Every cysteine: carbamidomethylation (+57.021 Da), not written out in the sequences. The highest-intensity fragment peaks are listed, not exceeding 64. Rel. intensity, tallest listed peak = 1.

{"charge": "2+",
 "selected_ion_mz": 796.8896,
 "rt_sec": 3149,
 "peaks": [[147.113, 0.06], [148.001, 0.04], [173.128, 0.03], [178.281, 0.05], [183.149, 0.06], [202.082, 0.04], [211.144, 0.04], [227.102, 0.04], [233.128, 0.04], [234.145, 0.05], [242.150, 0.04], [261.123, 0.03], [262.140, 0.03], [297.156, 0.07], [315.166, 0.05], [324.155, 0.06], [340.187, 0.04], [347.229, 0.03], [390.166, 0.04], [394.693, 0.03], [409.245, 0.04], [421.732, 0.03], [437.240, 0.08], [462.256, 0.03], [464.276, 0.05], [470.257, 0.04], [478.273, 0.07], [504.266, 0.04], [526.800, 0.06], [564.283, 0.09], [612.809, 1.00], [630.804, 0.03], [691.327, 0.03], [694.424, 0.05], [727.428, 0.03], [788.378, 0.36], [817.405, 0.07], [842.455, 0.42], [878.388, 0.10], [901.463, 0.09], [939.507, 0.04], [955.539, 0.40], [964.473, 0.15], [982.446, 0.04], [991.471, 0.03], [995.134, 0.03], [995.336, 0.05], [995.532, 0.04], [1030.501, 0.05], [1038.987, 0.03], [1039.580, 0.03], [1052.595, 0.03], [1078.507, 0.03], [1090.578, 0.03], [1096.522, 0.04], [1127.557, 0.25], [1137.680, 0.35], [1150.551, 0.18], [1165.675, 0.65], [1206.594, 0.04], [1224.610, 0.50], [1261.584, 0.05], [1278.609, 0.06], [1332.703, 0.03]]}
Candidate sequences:
* (carb)-ASLQWFNQALEDK (confidence 85%)
Mods: carbamylation on the N-terminus
Calculated monoisotopic mass: 1591.7631 Da
Mass error: +1.0 ppm
Bond coverage: 8 of 12
Observed mass: 1591.765 Da
Stretches of unproven order: A1-S2, N7-A9, L10-E11
Ion assignments:
mz,ion
147.113,y1
202.082,b2
262.140,y2
297.156,b3-H2O
315.166,b3
504.266,y4
630.804,y10-H2O++
788.378,p-NH3++
817.405,y7
964.473,y8
1150.551,y9
1261.584,y10-NH3
1278.609,y10

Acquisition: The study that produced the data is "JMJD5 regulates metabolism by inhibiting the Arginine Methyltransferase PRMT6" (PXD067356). Species in the dataset: Homo sapiens and Mus musculus. Experimental condition: genotype: JMJD5 wild type. The protease used was trypsin. Fragmentation: HCD; instrument: Orbitrap Fusion Lumos.